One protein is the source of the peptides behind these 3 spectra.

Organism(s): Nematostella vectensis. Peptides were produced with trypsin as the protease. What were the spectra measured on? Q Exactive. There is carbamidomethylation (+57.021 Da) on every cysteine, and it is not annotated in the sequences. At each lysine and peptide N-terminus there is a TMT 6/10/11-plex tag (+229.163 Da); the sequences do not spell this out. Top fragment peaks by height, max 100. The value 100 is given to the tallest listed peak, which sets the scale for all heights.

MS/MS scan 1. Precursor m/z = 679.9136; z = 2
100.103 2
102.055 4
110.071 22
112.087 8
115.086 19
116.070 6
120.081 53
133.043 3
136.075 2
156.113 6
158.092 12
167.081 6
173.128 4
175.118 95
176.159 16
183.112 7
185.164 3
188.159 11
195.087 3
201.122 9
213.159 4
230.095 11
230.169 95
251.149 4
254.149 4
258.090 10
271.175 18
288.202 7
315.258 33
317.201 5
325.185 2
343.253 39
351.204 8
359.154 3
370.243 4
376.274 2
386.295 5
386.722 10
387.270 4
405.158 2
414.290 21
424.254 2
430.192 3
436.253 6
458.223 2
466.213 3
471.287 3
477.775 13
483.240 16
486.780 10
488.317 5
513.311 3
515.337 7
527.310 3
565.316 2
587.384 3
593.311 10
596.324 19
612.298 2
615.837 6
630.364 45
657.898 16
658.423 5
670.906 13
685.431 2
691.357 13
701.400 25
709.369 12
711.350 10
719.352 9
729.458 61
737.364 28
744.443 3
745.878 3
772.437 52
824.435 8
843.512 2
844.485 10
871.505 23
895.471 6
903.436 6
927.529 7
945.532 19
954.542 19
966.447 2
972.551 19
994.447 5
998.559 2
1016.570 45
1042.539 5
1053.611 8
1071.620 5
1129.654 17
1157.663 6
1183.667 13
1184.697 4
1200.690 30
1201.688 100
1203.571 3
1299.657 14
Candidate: LATDAAVTVLR
Conf.: 0.99
Could also be: n/a
Peaks accounted for: 175.118 (y1+) | 288.202 (y2+) | 387.270 (y3+) | 488.317 (y4+) | 587.384 (y5+) | 658.423 (y6+) | 729.458 (y7+) | 844.485 (y8+) | 945.532 (y9+) | 1016.570 (y10+) | 343.253 (b1+) | 414.290 (b2+) | 515.337 (b3+) | 630.364 (b4+) | 701.400 (b5+) | 772.437 (b6+) | 871.505 (b7+) | 972.551 (b8+) | 1071.620 (b9+) | 1184.697 (b10+) | 158.092 (y1-NH3+) | 271.175 (y2-NH3+) | 370.243 (y3-NH3+) | 471.287 (y4-NH3+) | 927.529 (y9-H2O+) | 998.559 (y10-H2O+) | 954.542 (b8-H2O+) | 1053.611 (b9-H2O+) | 315.258 (a1+) | 386.295 (a2+) | 744.443 (a6+) | 843.512 (a7+) | 670.906 (prec-H2O++) | 173.128 (internal-VT-CO) | 183.112 (internal-VT-H2O) | 185.164 (internal-VL-CO) | 201.122 (internal-VT) | 213.159 (internal-VL) | 359.154 (internal-ATDA) | 112.087 (imm(R-NH3)) | 230.169 (intact tag)

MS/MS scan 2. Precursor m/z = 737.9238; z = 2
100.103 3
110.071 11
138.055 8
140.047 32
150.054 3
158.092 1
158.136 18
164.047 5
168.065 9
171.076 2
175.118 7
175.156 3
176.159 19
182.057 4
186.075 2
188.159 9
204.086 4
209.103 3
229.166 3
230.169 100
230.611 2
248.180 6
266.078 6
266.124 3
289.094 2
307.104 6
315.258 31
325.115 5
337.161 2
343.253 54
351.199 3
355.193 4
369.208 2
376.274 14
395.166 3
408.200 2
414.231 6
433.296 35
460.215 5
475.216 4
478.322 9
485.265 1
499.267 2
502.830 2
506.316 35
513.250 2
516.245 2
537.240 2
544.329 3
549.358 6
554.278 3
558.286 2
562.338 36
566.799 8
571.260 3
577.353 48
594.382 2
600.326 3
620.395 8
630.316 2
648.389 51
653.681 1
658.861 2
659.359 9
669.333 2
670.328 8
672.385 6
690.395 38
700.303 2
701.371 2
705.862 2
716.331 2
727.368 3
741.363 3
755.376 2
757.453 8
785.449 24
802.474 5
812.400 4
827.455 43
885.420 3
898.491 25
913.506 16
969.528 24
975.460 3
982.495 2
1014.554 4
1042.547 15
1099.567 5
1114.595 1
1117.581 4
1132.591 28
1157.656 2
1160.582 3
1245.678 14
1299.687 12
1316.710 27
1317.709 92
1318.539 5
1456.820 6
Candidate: LYAAHQEGK
Conf.: 0.99
Could also be: n/a
Peaks accounted for: 376.274 (y1+) | 433.296 (y2+) | 562.338 (y3+) | 690.395 (y4+) | 827.455 (y5+) | 414.231 (y5++) | 898.491 (y6+) | 969.528 (y7+) | 485.265 (y7++) | 1132.591 (y8+) | 566.799 (y8++) | 343.253 (b1+) | 506.316 (b2+) | 577.353 (b3+) | 648.389 (b4+) | 785.449 (b5+) | 913.506 (b6+) | 1042.547 (b7+) | 1099.567 (b8+) | 544.329 (y3-H2O+) | 672.385 (y4-H2O+) | 558.286 (y8-NH3++) | 315.258 (a1+) | 478.322 (a2+) | 549.358 (a3+) | 620.395 (a4+) | 757.453 (a5+) | 1014.554 (a7+) | 209.103 (internal-AH) | 266.124 (internal-HQ) | 337.161 (internal-AHQ) | 395.166 (internal-HQE) | 408.200 (internal-AAHQ) | 110.071 (imm(H)) | 230.169 (intact tag)

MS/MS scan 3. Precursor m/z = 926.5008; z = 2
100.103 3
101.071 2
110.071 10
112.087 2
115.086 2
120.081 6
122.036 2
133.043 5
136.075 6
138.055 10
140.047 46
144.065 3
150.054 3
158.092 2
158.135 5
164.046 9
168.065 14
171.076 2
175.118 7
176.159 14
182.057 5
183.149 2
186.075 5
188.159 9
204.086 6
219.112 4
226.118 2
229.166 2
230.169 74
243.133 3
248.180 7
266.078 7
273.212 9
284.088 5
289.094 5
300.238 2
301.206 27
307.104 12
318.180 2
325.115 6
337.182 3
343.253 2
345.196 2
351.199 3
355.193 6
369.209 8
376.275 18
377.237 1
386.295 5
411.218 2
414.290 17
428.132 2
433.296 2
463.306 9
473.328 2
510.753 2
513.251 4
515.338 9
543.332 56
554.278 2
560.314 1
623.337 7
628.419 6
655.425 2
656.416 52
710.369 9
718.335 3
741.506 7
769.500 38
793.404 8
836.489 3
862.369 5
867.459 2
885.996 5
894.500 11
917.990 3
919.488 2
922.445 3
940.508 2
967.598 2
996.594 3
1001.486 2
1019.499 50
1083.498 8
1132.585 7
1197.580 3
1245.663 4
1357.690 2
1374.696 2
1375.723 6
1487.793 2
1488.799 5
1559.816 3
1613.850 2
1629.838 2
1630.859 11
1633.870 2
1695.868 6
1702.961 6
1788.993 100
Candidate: ALELLPEM(+15.99)SCSK
Conf.: 0.99
Could also be: n/a
Peaks accounted for: 376.275 (y1+) | 463.306 (y2+) | 623.337 (y3+) | 710.369 (y4+) | 1083.498 (y7+) | 301.206 (b1+) | 414.290 (b2+) | 543.332 (b3+) | 656.416 (b4+) | 769.500 (b5+) | 793.404 (y5-CH4SO+) | 922.445 (y6-CH4SO+) | 1019.499 (y7-CH4SO+) | 1132.585 (y8-CH4SO+) | 1245.663 (y9-CH4SO+) | 1487.793 (y11-CH4SO+) | 273.212 (a1+) | 386.295 (a2+) | 515.338 (a3+) | 628.419 (a4+) | 741.506 (a5+) | 894.500 (prec-CH4SO++) | 917.990 (prec-NH3++) | 133.043 (imm(C(cam))) | 230.169 (intact tag)

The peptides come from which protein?
T-complex protein 1 subunit theta (NEMVEDRAFT_v1g244189, A7SBU6).

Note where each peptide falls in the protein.
ALELLPEMSCSK (138-149), LYAAHQEGK (466-474), LATDAAVTVLR (509-519).

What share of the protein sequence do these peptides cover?
Coverage: 32 of 543 residues, 6%.